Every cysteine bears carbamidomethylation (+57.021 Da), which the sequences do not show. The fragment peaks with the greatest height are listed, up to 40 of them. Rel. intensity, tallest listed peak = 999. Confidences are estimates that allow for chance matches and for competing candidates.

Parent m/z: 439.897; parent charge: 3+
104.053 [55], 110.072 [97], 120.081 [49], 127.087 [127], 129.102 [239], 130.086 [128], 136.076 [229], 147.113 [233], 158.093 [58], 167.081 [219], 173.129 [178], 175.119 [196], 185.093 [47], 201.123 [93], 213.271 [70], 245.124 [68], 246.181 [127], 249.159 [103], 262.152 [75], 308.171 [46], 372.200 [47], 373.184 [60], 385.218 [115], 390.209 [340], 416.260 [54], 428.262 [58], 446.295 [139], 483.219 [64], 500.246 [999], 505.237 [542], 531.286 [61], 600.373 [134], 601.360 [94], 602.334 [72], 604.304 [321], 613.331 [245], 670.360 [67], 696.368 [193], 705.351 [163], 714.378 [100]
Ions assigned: 175.119 y(1); 262.152 y(2); 390.209 y(3); 505.237 y(4); 604.304 y(5); 705.351 y(6); 385.218 b(3); 500.246 b(4); 613.331 b(5); 714.378 b(6); 158.093 y(1)-NH3; 245.124 y(2)-NH3; 372.200 y(3)-H2O; 373.184 y(3)-NH3; 127.087 b(2)-NH3++; 483.219 b(4)-NH3; 696.368 b(6)-H2O; 173.129 int. TV-CO; 201.123 int. TV
Best match: RIN[Deamidated]DITVDQSR
Assignment confidence: 90%
Other candidates: n/a
Modified residues: deamidation on N3; Explained intensity: 63%; Bonds covered: 8 of 10; Neutral mass: 1316.669 Da; Stretches of unproven order: R1-N3

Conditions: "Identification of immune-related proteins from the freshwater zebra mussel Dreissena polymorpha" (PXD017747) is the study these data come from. The analysed material came from Dreissena polymorpha. Digestion was done with trypsin. Spectra were acquired on Q Exactive HF.